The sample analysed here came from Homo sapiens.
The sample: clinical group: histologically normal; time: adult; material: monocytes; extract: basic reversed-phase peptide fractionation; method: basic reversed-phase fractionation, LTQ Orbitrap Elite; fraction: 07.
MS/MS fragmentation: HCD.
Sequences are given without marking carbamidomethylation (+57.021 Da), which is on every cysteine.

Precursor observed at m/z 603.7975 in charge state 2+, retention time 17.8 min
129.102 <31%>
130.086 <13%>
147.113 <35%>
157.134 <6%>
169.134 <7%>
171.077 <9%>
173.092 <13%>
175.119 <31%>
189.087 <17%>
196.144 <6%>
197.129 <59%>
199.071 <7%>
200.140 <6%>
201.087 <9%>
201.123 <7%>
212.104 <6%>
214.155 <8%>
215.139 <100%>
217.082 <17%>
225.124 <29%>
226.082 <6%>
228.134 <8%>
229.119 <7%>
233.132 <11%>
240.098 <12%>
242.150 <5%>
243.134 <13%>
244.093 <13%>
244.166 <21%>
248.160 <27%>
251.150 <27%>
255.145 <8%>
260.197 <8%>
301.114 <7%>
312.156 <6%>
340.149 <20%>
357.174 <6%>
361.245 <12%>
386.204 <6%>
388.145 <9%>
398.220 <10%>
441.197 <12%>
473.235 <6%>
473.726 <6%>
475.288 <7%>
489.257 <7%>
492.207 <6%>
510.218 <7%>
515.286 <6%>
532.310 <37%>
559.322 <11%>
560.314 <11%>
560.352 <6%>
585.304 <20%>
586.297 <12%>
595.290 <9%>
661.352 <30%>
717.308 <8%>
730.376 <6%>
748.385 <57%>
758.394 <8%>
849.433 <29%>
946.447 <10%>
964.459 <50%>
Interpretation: ELDTSEGNITK, probability 99%
Modifications: none | Monoisotopic mass: 1205.5776 Da | Precursor error: +2.4 ppm | Bond coverage: 9 of 10 | From protein: Rho family-interacting cell polarization regulator 2 (RIPOR2, Q9Y4F9) | Protein positions: 555-565 | Species: Homo sapiens
Assigned peaks:
mz,ion
215.139,a2
748.385,y7
964.459,y9
532.310,y5
147.113,y1
129.102,y1-H2O
661.352,y6
225.124,b2-H2O
849.433,y8
248.160,y2
340.149,b3-H2O
217.082,internal DT
189.087,internal TS
243.134,b2
130.086,y1-NH3
441.197,b4-H2O
361.245,y3
946.447,y9-H2O
171.077,internal TS-H2O
388.145,internal SEGN
228.134,internal NI
199.071,internal DT-H2O
301.114,internal EGN
229.119,internal LD
201.123,internal LD-CO
475.288,y4
200.140,internal NI-CO
473.726,y9-H2O++
730.376,y7-H2O
386.204,internal GNIT
515.286,y5-NH3